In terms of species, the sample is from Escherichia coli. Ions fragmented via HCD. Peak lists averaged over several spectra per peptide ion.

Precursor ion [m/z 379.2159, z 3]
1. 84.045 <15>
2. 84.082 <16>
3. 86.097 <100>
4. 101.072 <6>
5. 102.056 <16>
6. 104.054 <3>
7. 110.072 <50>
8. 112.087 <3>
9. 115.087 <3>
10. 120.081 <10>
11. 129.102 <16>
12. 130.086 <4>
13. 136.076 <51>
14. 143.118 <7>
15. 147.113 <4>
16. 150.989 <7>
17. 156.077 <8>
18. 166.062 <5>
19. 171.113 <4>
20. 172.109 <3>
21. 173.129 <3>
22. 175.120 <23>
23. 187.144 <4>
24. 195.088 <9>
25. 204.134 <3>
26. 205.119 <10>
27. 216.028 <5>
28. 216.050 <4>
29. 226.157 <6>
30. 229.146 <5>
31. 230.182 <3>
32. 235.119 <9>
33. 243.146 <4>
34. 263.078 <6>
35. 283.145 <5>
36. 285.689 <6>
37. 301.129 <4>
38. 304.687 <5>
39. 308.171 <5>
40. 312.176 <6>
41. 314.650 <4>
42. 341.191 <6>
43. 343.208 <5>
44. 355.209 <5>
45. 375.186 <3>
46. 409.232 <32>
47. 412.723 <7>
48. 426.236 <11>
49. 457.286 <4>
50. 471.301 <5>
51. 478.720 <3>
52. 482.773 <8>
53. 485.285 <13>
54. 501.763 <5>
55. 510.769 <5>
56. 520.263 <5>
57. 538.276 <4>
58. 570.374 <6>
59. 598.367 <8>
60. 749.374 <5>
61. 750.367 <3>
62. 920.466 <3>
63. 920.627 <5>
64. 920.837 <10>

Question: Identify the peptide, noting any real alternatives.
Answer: {"LRQSLEPHR": 0.99}

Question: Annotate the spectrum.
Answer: {"175.120": "y1", "312.176": "y2", "409.232": "y3", "205.119": "y3++", "538.276": "y4", "485.285": "b4", "243.146": "b4++", "598.367": "b5", "520.263": "y4-H2O", "355.209": "b6-H2O++", "457.286": "a4", "570.374": "a5", "235.119": "int. PH", "84.045": "E-H2O immonium", "86.097": "L/I immonium", "101.072": "Q immonium", "102.056": "E immonium", "110.072": "H immonium", "112.087": "R-NH3 immonium"}